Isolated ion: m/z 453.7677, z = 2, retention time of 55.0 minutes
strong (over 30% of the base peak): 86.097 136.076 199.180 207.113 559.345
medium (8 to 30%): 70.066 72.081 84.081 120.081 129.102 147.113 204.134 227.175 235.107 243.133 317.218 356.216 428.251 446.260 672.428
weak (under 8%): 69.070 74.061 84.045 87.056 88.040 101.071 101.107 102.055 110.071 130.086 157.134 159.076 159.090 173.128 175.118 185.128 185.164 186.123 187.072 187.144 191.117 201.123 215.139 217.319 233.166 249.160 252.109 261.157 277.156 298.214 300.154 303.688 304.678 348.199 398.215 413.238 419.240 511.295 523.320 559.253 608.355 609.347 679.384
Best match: AYIIELGK - near certain
Calculated mass: 905.5222 Da | Explained intensity: 80% | Backbone bonds with an ion: 6 of 7 | Protein: UTP--glucose-1-phosphate uridylyltransferase (gluA, O66123) | Residues: 287-294 | Protein's organism: Streptococcus mutans | Observed mass: 905.521 Da | Stretches of unproven order: A1-Y2
Peak labels: imm. E-H2O 84.045, imm. K-NH3 84.081, imm. L/I 86.097, imm. K 101.107, imm. E 102.055, y1-H2O 129.102, y1-NH3 130.086, imm. Y 136.076, y1 147.113, y2-H2O 186.123, int(II-CO) 199.180, y2 204.134, a2 207.113, int(IE-CO) 215.139, int(II) 227.175, b2 235.107, int(IE) 243.133, int(YI-CO) 249.160, int(YI) 277.156, int(ELG) 300.154, y3 317.218, int(IIE) 356.216, int(IELG) 413.238, y4-H2O 428.251, y4 446.260, y5 559.345, y6 672.428

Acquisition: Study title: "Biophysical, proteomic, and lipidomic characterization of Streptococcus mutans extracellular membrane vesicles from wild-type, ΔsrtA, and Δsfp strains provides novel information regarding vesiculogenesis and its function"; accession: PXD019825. The sample was obtained from Streptococcus mutans serotype C. Sample details: material: cytoplasmic membrane; medium: Terleckyj defined medium; genotype: wild type. Enzyme: trypsin. The experiment used Q Exactive HF as its mass spectrometer.